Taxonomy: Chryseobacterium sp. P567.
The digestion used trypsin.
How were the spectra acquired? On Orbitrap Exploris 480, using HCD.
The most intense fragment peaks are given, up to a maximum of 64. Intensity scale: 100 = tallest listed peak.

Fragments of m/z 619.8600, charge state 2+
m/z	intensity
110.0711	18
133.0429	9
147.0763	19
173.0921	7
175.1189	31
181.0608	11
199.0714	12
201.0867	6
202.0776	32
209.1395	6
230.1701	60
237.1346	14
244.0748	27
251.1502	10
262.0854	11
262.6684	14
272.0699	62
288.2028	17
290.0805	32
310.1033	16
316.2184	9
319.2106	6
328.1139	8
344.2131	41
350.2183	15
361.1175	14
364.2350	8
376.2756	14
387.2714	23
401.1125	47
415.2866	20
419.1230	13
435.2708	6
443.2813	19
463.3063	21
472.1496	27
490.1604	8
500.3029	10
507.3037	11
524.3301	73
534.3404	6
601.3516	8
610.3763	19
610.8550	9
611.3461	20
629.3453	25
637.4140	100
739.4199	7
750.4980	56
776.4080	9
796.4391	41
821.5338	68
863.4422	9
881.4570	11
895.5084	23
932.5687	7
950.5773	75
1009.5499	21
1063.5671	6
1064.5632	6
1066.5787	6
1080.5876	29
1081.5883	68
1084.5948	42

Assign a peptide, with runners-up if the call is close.
[TMT6plex]-NVGEFSK[TMT6plex] (near certain, 99%)

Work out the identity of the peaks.
intact tag	230.1701
a1	316.2184
b1	344.2131
y1	376.2756
a2	415.2866
b2	443.2813
y2	463.3063
b3	500.3029
a4	601.3516
y3	610.3763
p-H2O(2+)	610.8550
p-NH3(2+)	611.3461
b4	629.3453
y4	739.4199
b5	776.4080
y5	796.4391
b6	863.4422
y6	895.5084